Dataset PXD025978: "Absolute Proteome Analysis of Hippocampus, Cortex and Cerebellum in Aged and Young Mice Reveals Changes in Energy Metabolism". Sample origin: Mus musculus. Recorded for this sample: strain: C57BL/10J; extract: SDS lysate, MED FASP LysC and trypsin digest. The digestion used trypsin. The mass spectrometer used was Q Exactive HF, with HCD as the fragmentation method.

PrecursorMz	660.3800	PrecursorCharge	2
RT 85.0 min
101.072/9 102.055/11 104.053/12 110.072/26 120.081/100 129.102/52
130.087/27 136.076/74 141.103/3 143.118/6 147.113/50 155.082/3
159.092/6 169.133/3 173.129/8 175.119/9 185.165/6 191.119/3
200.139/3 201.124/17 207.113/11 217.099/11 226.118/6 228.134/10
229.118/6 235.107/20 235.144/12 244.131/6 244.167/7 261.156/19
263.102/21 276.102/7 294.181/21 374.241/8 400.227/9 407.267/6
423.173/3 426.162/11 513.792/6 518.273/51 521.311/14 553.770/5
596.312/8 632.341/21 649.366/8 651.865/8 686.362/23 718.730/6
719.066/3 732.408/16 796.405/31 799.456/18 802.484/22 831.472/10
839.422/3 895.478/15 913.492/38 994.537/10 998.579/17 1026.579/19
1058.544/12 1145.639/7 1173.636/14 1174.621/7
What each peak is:
147.113: y(1) +K
294.181: y(2) +F
407.267: y(3) +L
521.311: y(4) +N
802.484: y(7) +PAL
518.273: b(4)
686.362: b(6) +PA
799.456: b(7) +L
400.227: b(7)^2+
913.492: b(8) +N
1026.579: b(9) +L
513.792: b(9)^2+
1173.636: b(10) +F
129.102: y(1)-H2O
130.087: y(1)-NH3
1145.639: y(10)-H2O
895.478: b(8)-H2O
998.579: a(9)
651.865: parent-NH3^2+
200.139: internal-LN-CO
228.134: internal-LN
120.081: immonium F
Best candidate: RVFDPALNLFK
Match probability: 0.99
Formula: C63H98N16O15 | Calculated mass: 1318.7398 Da | Share of listed intensity explained: 52% | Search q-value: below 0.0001 | Protein match: Ubiquitin-protein ligase E3B (Ube3b, Q9ES34) | Protein positions: 743-753 | Species: Mus musculus
Looks chimeric with: FDYVM(+15.99)QFLNK/2 at m/z 660.82, with y(2) 261.156, b(2) 263.102, y(3) 374.241, y(5) 649.366, y(6) 796.405, y(8) 1058.544